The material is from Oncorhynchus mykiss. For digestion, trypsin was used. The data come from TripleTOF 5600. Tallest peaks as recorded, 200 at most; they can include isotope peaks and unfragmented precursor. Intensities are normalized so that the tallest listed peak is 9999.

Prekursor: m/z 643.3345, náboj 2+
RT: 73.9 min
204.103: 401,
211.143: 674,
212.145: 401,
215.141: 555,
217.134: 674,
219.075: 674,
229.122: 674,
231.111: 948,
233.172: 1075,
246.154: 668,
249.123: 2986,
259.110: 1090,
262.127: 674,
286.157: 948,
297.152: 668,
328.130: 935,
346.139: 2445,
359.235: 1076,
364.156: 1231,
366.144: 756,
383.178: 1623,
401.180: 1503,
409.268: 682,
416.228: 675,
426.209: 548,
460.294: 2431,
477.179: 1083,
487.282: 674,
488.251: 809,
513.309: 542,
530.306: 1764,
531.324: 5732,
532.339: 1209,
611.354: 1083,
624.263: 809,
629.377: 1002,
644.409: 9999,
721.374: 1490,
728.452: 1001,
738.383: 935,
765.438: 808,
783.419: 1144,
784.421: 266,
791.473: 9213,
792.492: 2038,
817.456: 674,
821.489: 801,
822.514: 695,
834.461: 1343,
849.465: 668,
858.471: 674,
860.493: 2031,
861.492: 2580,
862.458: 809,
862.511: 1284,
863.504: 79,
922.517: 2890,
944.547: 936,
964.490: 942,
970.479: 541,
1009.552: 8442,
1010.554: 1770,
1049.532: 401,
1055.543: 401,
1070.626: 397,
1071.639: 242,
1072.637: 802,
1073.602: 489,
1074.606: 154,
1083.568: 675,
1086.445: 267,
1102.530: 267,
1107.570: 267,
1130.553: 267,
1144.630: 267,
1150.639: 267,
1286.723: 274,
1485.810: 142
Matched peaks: y2 at 246.154 | y3 at 359.235 | y4 at 460.294 | y5 at 531.324 | y7 at 791.473 | y8 at 922.517 | y9 at 1009.552 | b3 at 364.156 | y5-H2O at 513.309 | b2-H2O at 259.110 | b3-H2O at 346.139 | b4-H2O at 477.179 | a2 at 249.123 | internal TL at 215.141 | y9+i at 1010.554
Proposed peptide: EFSMFLATLAR, 0.99
Chemical formula: C59H92N14O16S
Theoretical neutral mass: 1284.6536 Da
Bond coverage: 7 of 10
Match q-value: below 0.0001
Measured neutral mass: 1284.654 Da